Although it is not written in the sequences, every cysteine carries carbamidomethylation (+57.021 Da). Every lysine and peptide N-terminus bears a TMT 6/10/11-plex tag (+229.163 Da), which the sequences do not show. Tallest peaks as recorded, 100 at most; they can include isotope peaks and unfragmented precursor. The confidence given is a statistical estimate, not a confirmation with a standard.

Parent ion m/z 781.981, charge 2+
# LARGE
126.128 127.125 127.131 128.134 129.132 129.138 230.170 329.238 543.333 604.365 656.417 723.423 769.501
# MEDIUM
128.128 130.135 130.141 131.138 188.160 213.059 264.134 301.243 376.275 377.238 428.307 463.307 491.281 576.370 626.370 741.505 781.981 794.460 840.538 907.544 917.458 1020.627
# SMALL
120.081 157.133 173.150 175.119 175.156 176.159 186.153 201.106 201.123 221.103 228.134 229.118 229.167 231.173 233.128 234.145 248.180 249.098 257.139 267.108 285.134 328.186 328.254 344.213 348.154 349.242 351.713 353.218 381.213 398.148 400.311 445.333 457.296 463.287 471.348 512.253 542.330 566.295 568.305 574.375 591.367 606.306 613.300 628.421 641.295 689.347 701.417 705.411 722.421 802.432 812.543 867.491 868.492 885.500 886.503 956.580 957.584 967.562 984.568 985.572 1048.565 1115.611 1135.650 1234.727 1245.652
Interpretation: VVDLLAPYSK - 0.99
Modified residues: only the fixed ones
Calculated monoisotopic mass: 1561.9485 Da
Measured neutral mass: 1561.947 Da
Stretches of unproven order: none
Fragment matches: 126.128: tag reporter, 127.125: tag reporter, 127.131: tag reporter, 128.128: tag reporter, 128.134: tag reporter, 129.132: tag reporter, 129.138: tag reporter, 130.135: tag reporter, 130.141: tag reporter, 131.138: tag reporter, 201.123: DL-CO internal, 229.118: DL internal, 230.170: intact tag, 231.173: intact tag 13C, 301.243: a1, 328.186: VDL internal, 329.238: b1, 348.154: PYS internal, 376.275: y1, 400.311: a2, 428.307: b2, 463.307: y2, 543.333: b3, 626.370: y3, 628.421: a4, 656.417: b4, 705.411: y4-H2O, 723.423: y4, 741.505: a5, 769.501: b5, 781.981: p 2+, 794.460: y5, 812.543: a6, 840.538: b6, 907.544: y6, 1020.627: y7, 1135.650: y8, 1234.727: y9

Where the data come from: Conditions of this sample: organism: Eulimnogammarus verrucosus; material: whole body; setting: lake littoral, field collected. The peptides come from proteins digested with trypsin. Spectrometer: Q Exactive HF. Peaks come from MaxQuant's processed lists, in which most multiply charged fragments are given as 1+.